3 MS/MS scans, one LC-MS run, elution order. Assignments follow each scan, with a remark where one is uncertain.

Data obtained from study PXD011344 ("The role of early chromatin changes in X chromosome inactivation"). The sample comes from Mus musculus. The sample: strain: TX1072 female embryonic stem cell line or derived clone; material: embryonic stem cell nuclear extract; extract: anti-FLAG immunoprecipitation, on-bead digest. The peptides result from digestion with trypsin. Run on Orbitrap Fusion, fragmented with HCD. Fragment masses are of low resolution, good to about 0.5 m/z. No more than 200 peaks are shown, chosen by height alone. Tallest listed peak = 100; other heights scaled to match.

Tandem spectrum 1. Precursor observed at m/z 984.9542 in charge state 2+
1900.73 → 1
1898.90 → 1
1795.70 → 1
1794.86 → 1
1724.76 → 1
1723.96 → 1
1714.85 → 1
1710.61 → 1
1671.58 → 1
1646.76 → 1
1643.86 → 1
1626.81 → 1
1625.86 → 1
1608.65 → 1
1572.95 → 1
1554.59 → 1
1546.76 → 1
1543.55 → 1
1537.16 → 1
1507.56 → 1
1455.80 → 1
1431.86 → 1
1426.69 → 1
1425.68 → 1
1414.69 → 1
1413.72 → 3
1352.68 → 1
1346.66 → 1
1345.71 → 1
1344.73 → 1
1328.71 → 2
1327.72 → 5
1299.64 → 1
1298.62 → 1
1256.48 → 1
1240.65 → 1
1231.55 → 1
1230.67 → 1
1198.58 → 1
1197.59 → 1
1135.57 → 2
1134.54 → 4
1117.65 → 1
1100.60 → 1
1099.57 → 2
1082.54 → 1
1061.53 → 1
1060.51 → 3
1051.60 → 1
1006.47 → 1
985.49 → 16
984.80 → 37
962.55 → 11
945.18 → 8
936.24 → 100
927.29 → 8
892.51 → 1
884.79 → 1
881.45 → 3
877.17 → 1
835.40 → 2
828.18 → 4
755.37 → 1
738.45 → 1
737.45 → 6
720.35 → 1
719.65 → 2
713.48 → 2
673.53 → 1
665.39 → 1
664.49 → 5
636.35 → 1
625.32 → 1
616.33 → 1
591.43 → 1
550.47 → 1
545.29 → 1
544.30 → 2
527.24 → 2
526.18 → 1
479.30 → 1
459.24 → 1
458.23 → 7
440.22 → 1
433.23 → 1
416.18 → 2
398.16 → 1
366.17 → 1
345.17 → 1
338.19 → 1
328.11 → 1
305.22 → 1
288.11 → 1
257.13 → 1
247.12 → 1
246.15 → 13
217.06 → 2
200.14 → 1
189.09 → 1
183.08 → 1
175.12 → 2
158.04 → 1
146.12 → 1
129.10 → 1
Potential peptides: no confident match

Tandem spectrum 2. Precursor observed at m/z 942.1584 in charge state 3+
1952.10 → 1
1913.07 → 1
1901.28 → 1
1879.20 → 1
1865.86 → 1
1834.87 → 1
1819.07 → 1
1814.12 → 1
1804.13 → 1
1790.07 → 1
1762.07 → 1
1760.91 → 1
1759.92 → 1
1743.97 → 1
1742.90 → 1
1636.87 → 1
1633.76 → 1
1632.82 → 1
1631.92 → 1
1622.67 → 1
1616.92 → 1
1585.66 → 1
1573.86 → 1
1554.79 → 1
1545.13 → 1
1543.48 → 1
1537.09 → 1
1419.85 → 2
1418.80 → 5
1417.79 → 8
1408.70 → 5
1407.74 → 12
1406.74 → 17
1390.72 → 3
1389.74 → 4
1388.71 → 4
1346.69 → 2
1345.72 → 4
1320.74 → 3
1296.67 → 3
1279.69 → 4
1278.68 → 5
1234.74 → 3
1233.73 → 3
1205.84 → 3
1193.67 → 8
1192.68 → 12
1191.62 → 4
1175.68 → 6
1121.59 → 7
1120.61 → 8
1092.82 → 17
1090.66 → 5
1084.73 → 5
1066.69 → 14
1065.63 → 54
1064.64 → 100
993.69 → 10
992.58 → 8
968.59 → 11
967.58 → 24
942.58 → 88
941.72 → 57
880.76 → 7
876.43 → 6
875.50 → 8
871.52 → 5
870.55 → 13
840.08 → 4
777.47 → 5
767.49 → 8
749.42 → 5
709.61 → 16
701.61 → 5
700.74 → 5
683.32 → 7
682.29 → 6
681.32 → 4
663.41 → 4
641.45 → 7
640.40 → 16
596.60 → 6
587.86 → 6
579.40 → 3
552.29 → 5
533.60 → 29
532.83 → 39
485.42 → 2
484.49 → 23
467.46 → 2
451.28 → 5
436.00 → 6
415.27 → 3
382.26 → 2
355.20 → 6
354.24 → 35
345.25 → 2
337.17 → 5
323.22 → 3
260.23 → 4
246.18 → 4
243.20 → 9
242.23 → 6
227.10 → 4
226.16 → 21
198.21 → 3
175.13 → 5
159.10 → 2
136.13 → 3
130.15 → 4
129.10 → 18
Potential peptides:
- MKMGHFEMVTTLLAAAVLMDIFQVK (90%)
Calculated mass: 2823.4559 Da
Residues whose order the peaks leave open: M1-K2, M3-H5, F6-M8, V9-T10, T11-L12, L13-A16, D20-Q23, V24-K25
Matched peaks:
129.10: y1-H2O
242.23: b2-H2O
243.20: b2-NH3
246.18: y2
260.23: b2
749.42: y6
880.76: y7
992.58: b8
993.69: y8
1092.82: y9
1120.61: y20++
1175.68: b10-NH3
1192.68: b10
1193.67: b10 iso1
1388.71: b12-H2O
1389.74: b12-NH3
1390.72: b12-NH3 iso1
1406.74: b12
1407.74: b12 iso1

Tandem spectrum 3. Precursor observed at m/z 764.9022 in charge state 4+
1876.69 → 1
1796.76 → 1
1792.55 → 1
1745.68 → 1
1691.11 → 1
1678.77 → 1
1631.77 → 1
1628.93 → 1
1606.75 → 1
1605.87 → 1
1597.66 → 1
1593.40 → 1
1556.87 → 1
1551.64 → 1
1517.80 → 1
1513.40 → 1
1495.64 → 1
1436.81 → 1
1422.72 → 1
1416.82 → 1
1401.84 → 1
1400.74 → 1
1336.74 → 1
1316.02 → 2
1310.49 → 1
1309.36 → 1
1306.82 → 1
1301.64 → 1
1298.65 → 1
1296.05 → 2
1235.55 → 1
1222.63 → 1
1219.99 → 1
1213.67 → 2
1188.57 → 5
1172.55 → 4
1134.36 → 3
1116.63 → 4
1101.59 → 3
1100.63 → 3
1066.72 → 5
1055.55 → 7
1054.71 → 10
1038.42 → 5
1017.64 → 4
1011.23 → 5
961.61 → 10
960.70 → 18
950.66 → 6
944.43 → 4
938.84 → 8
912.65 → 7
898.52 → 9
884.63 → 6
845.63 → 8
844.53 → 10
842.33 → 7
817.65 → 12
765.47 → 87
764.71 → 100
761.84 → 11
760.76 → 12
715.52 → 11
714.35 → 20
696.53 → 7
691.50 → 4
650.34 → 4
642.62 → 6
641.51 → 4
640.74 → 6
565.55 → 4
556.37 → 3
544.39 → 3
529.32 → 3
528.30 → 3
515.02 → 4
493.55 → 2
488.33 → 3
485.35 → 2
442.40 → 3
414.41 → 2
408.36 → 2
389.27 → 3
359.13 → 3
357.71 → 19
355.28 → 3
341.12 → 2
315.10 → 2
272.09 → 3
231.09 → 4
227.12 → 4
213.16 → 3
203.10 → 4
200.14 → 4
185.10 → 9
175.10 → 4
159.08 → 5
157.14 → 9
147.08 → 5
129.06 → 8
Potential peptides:
- LTLNLKEDEIEAHVPKENVGLPEESPR (98%)
Calculated mass: 3055.5826 Da
Residues whose order the peaks leave open: L1-N4, L5-I10, H13-V14, P15-V19, G20-L21, P22-E23
Matched peaks:
157.14: y1-H2O
175.10: y1
272.09: y2
341.12: y3-H2O
357.71: y6++
359.13: y3
442.40: b4
488.33: y4
650.34: b11++
714.35: y6
715.52: y6 iso1
760.76: precursor-H2O++++
844.53: y15++
884.63: y8
944.43: y17++
1038.42: b9-H2O
1172.55: b21++
1298.65: b11
1336.74: y12-H2O
1605.87: b14
1606.75: b14 iso1